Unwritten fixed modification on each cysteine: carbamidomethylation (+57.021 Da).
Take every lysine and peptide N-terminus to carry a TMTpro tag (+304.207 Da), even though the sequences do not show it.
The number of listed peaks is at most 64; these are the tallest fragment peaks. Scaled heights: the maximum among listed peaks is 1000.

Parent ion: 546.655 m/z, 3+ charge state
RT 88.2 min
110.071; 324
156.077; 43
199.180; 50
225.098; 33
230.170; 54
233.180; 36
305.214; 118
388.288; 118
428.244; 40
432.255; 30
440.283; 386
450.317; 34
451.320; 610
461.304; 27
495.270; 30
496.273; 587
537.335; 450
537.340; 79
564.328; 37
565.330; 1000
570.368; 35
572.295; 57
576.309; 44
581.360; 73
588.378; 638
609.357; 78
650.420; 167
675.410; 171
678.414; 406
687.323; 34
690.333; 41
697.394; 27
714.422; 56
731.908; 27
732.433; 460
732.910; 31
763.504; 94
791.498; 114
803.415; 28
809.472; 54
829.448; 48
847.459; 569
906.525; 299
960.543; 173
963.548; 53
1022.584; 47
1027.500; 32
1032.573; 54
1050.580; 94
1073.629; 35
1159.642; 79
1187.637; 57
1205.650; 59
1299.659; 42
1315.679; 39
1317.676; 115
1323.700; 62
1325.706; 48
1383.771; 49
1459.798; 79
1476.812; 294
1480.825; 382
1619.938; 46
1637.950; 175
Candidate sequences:
1. PYLIDGSHK (confidence 99%)
Modifications: only the fixed ones; Calculated monoisotopic mass: 1636.9434 Da; Explained intensity: 66%; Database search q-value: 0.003; Observed mass: 1636.943 Da; Cleavage: one end was not made by the enzyme; Order not fixed by the main ion series: P1-Y2
Matched peaks:
| m/z | ion |
|---|---|
| 110.07 | H immonium |
| 225.10 | internal SH |
| 305.21 | intact tag |
| 451.32 | y(1) |
| 537.34 | a(2) |
| 565.33 | b(2) |
| 570.37 | y(2)-H2O |
| 588.38 | y(2) |
| 650.42 | a(3) |
| 675.41 | y(3) |
| 678.41 | b(3) |
| 714.42 | y(4)-H2O |
| 732.43 | y(4) |
| 763.50 | a(4) |
| 791.50 | b(4) |
| 829.45 | y(5)-H2O |
| 847.46 | y(5) |
| 906.53 | b(5) |
| 960.54 | y(6) |
| 963.55 | b(6) |
| 1022.58 | a(7) |
| 1032.57 | b(7)-H2O |
| 1050.58 | b(7) |
| 1073.63 | y(7) |
| 1159.64 | a(8) |
| 1187.64 | b(8) |
| 1637.95 | precursor |

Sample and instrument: The sample was obtained from Rattus norvegicus. Sample conditions: material: hippocampus; time: aged (70 weeks old at start); tmt mix: ethanol gavage and water gavage rats; fraction: 22. Protease used: trypsin. Data were collected on Q Exactive HF.